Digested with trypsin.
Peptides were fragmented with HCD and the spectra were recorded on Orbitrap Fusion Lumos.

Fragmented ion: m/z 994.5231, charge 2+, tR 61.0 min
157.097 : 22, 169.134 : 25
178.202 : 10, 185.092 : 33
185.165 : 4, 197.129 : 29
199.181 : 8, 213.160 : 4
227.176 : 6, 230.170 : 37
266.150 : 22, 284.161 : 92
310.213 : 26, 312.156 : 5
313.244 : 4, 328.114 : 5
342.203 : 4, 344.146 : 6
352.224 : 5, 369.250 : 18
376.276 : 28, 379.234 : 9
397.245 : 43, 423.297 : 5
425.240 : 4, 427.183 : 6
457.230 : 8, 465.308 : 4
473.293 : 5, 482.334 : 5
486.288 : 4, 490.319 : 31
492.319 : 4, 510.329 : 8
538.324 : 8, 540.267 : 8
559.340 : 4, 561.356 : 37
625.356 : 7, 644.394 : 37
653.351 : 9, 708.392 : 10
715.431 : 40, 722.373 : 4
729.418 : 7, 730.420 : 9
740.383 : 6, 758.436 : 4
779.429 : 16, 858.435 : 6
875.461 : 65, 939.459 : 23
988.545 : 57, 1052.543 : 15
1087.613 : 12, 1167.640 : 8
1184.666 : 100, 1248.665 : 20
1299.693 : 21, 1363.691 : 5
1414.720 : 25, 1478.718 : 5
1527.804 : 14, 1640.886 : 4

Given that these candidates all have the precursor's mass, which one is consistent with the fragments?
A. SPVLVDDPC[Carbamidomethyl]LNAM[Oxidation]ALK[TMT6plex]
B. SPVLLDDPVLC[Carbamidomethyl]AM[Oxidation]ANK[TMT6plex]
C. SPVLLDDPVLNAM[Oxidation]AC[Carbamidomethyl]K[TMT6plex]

Candidate B. Matching b and y ions: 4 for A, 16 for B and 12 for C.

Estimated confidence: very high
Marked peaks:
mz,ion
376.276,y1
490.319,y2
561.356,y3
708.392,y4
779.429,y5
939.459,y6
1052.543,y7
1248.665,y9
1363.691,y10
1478.718,y11
185.092,b2
284.161,b3
397.245,b4
510.329,b5
625.356,b6
740.383,b7
473.293,y2-NH3
644.394,y4-CH4SO
715.431,y5-CH4SO
875.461,y6-CH4SO
988.545,y7-CH4SO
1087.613,y8-CH4SO
1184.666,y9-CH4SO
1299.693,y10-CH4SO
1414.720,y11-CH4SO
1527.804,y12-CH4SO
1640.886,y13-CH4SO
266.150,b3-H2O
379.234,b4-H2O
492.319,b5-H2O
722.373,b7-H2O
157.097,a2
369.250,a4
482.334,a5
169.134,int. PV-CO
185.165,int. VL-CO
197.129,int. PV
199.181,int. LL-CO
213.160,int. VL
227.176,int. LL
310.213,int. PVL
312.156,int. DPV
328.114,int. DDP
342.203,int. LLD
344.146,int. LDD
423.297,int. PVLL
425.240,int. DPVL
427.183,int. DDPV
457.230,int. LLDD
538.324,int. PVLLD
653.351,int. PVLLDD
230.170,whole tag